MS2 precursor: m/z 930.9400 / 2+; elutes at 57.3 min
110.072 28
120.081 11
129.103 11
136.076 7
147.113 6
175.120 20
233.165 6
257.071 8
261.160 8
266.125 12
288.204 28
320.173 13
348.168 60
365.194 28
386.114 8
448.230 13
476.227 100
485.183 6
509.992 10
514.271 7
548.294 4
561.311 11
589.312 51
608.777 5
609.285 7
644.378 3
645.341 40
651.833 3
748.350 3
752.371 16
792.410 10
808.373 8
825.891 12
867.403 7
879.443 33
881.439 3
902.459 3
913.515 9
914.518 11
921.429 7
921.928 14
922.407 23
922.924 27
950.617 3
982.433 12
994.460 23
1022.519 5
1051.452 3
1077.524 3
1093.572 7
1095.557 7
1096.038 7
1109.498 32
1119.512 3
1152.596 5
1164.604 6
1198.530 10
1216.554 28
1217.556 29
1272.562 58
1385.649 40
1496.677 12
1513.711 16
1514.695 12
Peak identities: 175.120 [y1], 288.204 [y2], 548.294 [y4], 645.341 [y5], 792.410 [y6], 879.443 [y7], 1109.498 [y9], 1272.562 [y10], 1385.649 [y11], 1513.711 [y12], 825.891 [y13++], 348.168 [b3], 476.227 [b4], 589.312 [b5], 752.371 [b6], 867.403 [b7], 982.433 [b8], 1496.677 [y12-NH3], 748.350 [y12-H2O++], 1051.452 [b9-H2O], 1198.530 [b10-H2O], 320.173 [a3], 448.230 [a4], 921.928 [precursor-H2O++], 266.125 [internal-HQ], 365.194 [internal-VHQ], 110.072 [immonium H], 120.081 [immonium F], 136.076 [immonium Y]
Candidate peptides:
- [Gln->pyro-Glu]-QVHQLYDDSFPMEIR | 0.99
Molecular formula: C83H121N21O26S | Matched intensity: 68% | Bond coverage: 12 of 14 | Source protein: Signal transducer and activator of transcription 1-alpha/beta (STAT1, P42224) | Position in protein: 17-31 | Taxon: Homo sapiens | Observed mass: 1859.865 Da | Stretches of unproven order: Q1-V2, M12-E13

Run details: The sample was obtained from Homo sapiens. Fragmentation method: HCD.